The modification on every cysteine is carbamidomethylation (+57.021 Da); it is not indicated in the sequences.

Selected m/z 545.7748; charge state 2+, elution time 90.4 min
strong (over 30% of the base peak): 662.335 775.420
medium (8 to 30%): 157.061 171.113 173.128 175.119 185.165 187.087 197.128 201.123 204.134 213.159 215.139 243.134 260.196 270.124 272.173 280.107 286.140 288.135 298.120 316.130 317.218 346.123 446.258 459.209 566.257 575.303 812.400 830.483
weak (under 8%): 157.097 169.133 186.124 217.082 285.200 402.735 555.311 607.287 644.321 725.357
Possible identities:
#1 EWISEELGK (confidence 99%)
Calculated mass: 1089.5342 Da
Share of listed intensity explained: 62%
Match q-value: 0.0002
Measured neutral mass: 1089.535 Da
Order not fixed by the main ion series: E1-W2, G8-K9
Assignments: 171.11 -> int LG | 173.13 -> int IS-CO | 186.12 -> y2-H2O | 201.12 -> int IS | 204.13 -> y2 | 215.14 -> int EL-CO | 217.08 -> int SE | 243.13 -> int EL | 288.14 -> a2 | 298.12 -> b2-H2O | 316.13 -> b2 | 317.22 -> y3 | 346.12 -> int SEE | 446.26 -> y4 | 459.21 -> int ISEE | 575.30 -> y5 | 644.32 -> y6-H2O | 662.34 -> y6 | 775.42 -> y7

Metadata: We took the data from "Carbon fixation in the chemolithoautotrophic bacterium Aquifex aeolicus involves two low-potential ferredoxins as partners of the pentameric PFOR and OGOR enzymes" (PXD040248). The sample comes from Aquifex aeolicus. The sample was digested using trypsin. Instrument and fragmentation method: Q Exactive, HCD.